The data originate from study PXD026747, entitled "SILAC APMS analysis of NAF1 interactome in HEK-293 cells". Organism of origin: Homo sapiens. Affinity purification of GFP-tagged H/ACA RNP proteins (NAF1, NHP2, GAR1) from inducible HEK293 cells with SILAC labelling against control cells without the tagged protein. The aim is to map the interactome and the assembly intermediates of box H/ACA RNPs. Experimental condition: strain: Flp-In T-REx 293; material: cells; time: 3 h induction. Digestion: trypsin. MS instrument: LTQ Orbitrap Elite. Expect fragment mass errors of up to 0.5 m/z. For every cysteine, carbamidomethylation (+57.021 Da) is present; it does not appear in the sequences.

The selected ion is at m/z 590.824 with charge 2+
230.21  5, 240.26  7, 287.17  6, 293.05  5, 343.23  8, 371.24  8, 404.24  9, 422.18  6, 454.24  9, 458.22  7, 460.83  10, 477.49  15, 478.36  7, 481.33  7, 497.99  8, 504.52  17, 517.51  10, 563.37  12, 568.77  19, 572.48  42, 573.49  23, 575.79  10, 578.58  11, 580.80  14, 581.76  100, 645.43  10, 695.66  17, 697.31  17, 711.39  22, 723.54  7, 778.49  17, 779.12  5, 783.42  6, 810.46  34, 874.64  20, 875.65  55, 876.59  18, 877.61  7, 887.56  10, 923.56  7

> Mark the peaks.
- a3, 230.21
- b3-18, 240.26
- a4, 343.23
- b4, 371.24
- y3, 454.24
- y8^2+, 497.99
- prec-18^2+, 581.76
- y5, 711.39
- y6, 810.46
- y7, 923.56

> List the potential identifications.
VSAIVEQSWR[+6.0201]
Confidence: almost certain, 99%
Other contenders: none

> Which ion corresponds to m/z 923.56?
That peak, m/z 923.56, is y7: the last 7 residues (IVEQSWR), charge 1+.

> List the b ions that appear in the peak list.
b4.